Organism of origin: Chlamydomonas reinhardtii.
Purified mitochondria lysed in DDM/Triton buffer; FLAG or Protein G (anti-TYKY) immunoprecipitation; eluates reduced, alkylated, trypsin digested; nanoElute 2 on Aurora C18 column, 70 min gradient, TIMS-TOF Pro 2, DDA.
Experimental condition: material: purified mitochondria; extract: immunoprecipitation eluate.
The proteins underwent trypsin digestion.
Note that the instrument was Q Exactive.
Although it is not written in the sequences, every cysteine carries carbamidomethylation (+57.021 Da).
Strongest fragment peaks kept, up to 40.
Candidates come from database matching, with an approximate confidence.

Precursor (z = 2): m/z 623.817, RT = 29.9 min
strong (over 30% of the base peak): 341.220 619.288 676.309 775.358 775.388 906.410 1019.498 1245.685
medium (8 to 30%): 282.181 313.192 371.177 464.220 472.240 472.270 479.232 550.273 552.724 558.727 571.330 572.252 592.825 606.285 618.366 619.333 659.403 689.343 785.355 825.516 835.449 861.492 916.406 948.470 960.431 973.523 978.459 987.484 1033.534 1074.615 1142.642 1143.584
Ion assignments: 341.220 (b3), 571.330 (b5), 619.288 (y6), 676.309 (y7), 775.388 (y8), 906.410 (y9), 1019.498 (y10)
Proposed sequence: NILMVGPTGCGK
Confidence: 90%
Other contenders: none close
PTMs: only the fixed ones
Molecular formula: C52H91N15O16S2
Monoisotopic mass: 1245.6210 Da
Explained intensity: 38%
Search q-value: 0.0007
Protein's organism: Chlamydomonas reinhardtii
Order not shown by the fragments: N1-I2, P7-K12